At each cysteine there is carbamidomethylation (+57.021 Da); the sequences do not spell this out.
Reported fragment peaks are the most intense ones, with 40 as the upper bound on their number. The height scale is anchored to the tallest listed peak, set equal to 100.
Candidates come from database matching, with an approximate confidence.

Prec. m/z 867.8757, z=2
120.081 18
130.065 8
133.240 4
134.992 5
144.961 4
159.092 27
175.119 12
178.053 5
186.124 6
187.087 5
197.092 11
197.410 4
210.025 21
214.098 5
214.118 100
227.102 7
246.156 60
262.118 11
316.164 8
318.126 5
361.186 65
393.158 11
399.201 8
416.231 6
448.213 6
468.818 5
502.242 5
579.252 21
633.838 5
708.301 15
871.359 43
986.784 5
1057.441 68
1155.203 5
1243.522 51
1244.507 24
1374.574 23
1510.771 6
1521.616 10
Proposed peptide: VNFMWWYEMSDAR 0.99
PTMs: none | Calculated mass: 1733.7330 Da | Share of listed intensity explained: 79% | Backbone bonds with an ion: 11 of 12 | Protein's organism: Leishmania tarentolae | Observed mass: 1733.737 Da | Order not shown by the fragments: V1-N2
What each peak is: b2 at 214.118, y8 at 1057.441, b3 at 361.186, y2 at 246.156, y9 at 1243.522, y7 at 871.359, immonium W at 159.092, b10 at 1374.574, y5 at 579.252, immonium F at 120.081, y6 at 708.301, y1 at 175.119, int NFM at 393.158, b2-17 at 197.092, int NF at 262.118, y11 at 1521.616, a2 at 186.124, y4 at 448.213, int MW at 318.126

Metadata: The study covers Leishmania tarentolae and Trypanosoma cruzi cruzi. Enzymatic digestion was performed using trypsin. Tandem mass spectra were obtained on Q Exactive by means of HCD fragmentation.